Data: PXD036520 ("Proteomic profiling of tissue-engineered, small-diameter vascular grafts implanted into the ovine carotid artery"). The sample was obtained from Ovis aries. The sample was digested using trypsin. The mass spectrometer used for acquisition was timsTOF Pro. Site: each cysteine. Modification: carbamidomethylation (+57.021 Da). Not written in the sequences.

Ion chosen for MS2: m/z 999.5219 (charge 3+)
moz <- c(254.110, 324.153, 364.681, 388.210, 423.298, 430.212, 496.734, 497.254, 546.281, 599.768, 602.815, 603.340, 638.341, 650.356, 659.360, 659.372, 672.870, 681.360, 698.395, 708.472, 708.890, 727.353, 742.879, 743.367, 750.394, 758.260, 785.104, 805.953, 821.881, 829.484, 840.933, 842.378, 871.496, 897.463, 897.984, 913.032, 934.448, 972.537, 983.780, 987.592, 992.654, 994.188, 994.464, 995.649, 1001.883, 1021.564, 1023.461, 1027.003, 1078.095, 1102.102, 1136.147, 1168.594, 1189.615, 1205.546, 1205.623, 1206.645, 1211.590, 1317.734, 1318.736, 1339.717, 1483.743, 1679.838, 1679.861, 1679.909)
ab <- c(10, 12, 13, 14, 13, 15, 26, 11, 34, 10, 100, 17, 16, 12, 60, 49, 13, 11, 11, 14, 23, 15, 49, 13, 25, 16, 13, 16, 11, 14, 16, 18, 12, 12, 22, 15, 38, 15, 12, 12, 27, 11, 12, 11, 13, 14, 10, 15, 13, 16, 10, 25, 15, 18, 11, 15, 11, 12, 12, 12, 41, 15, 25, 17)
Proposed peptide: none found